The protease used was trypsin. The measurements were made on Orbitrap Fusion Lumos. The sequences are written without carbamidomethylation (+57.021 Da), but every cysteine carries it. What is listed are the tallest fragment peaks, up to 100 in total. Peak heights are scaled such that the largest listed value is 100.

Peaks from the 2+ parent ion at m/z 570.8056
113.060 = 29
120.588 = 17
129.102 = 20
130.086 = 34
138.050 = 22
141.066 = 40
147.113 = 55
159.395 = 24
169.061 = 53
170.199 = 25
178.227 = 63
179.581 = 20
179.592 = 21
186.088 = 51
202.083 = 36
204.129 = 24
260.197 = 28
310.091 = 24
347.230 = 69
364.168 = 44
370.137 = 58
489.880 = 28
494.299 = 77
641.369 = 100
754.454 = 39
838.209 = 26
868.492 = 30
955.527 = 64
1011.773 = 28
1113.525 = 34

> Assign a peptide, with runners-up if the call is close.
ANSNIFFSLK - 0.99

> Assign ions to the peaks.
y5 (641.369), y4 (494.299), y3 (347.230), y8 (955.527), b4-NH3 (370.137), y1 (147.113), b2-NH3 (169.061), b2 (186.088), y6 (754.454), int(NS) (202.083), y1-NH3 (130.086), y7 (868.492), y2 (260.197), y1-H2O (129.102)

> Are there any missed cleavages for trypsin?
Missed cleavages: none.

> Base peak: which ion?
The ion at m/z 641.369 is y5, corresponding to the last 5 residues (FFSLK), charge 1+.

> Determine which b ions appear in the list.
b2.

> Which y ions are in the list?
y1, y2, y3, y4, y5, y6, y7 and y8.